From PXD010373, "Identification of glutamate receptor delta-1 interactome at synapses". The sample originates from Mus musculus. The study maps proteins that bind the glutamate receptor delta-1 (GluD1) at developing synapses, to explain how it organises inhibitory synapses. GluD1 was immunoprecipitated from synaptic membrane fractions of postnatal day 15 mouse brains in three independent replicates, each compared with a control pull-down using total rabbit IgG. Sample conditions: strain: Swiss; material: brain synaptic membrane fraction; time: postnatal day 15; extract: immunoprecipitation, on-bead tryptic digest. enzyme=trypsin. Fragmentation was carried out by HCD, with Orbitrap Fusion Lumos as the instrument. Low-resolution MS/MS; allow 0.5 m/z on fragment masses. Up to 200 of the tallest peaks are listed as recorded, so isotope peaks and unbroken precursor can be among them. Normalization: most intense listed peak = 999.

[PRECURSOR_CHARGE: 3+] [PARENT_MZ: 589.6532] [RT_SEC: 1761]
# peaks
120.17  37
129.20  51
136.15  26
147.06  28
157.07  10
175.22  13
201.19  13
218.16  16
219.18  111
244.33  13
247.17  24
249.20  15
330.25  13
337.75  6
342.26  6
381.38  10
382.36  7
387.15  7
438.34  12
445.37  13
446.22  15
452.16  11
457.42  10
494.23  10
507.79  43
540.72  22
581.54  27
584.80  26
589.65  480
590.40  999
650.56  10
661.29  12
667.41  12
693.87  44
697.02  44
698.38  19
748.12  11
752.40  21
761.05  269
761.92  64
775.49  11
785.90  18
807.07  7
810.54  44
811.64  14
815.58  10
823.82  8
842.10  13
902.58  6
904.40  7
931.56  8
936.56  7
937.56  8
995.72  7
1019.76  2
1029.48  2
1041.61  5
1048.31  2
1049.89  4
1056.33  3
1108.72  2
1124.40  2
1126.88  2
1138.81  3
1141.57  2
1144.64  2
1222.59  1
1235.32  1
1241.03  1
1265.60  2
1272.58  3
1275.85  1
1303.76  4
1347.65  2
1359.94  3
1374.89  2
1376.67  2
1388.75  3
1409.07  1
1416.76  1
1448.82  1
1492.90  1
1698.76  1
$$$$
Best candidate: FVKERIEIEQNYAK (99%)
Modifications: none
Molecular formula: C80H127N21O24
Mass error: +0.8 ppm
Explained intensity: 30%
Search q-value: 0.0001
Fragment matches:
F immonium	120.17
y1-H2O	129.20
Y immonium	136.15
y1	147.06
y2-NH3	201.19
y2	218.16
a2	219.18
b2	247.17
y3	381.38
b6^2	387.15
y12^3	507.79
y13^3	540.72
b11^2	693.87
y11^2	697.02
y6	752.40
y12^2	761.05
b12^2	775.49
y13^2	810.54
b7	902.58
b9	1144.64